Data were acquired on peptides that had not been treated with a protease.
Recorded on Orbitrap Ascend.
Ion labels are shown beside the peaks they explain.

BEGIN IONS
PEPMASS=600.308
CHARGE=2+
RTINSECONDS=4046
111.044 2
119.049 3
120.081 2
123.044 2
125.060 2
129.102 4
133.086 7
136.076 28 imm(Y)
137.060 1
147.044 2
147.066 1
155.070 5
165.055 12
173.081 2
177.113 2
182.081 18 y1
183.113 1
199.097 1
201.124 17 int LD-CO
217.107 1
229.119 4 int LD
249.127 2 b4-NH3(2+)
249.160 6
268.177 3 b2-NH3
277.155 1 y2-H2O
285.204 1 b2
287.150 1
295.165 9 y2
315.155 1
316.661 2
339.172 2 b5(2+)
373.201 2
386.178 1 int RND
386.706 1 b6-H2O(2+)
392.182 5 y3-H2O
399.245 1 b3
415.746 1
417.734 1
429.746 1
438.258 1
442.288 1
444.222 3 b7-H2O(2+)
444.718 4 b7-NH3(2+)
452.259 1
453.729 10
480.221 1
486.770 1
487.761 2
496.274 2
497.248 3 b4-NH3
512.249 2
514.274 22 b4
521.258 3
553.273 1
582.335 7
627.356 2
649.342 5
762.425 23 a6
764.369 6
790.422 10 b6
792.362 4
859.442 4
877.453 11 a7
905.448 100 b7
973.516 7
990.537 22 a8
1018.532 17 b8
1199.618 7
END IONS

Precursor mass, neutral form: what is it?
Multiplying (m/z − 1.00728) by 2 gives a neutral mass of 1198.601 Da.

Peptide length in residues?
Peptide length = 9 residues.

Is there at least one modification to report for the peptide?
No modification to report.

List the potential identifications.
1. KRNDYLDIY [99%]

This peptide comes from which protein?
Complement C2 (C2, P06681), residues 401 to 409.

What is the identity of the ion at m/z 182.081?
Peak at m/z 182.081, assigned y1: the last residue (Y), charge 1+.